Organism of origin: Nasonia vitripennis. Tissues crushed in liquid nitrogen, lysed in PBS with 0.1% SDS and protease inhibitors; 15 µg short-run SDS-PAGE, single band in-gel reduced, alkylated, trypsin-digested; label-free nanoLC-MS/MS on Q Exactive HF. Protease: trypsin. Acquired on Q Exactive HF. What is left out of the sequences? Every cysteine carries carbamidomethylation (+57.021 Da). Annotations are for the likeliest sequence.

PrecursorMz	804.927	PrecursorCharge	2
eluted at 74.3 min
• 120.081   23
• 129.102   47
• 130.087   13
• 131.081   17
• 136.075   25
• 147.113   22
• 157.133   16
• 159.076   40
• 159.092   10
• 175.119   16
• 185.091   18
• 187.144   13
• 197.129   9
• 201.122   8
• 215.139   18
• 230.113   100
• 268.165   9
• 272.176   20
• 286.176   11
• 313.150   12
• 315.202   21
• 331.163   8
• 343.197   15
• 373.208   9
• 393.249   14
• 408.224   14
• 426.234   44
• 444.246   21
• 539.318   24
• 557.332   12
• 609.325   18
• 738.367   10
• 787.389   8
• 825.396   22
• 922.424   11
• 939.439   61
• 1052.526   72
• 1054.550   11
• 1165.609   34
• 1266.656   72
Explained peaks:
- 147.11: y1
- 393.25: y3
- 609.33: y5
- 738.37: y6
- 825.40: y7
- 939.44: y8
- 1052.53: y9
- 1165.61: y10
- 1266.66: y11
- 159.08: b2
- 230.11: b3
- 343.20: b4
- 444.25: b5
- 557.33: b6
- 129.10: y1-H2O
- 130.09: y1-NH3
- 426.23: b5-H2O
- 539.32: b6-H2O
- 131.08: a2
- 315.20: a4
- 187.14: internal-IT-CO
- 197.13: internal-IT-H2O
- 215.14: internal-IT
- 268.17: internal-AIT-H2O
- 286.18: internal-AIT
- 120.08: immonium F
Possible peptides:
* SAAITLLNSESEFVK 99%
Mods: none
Molecular formula: C71H117N17O25
Monoisotopic mass: 1607.8407 Da
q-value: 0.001
Precursor neutral mass: 1607.839 Da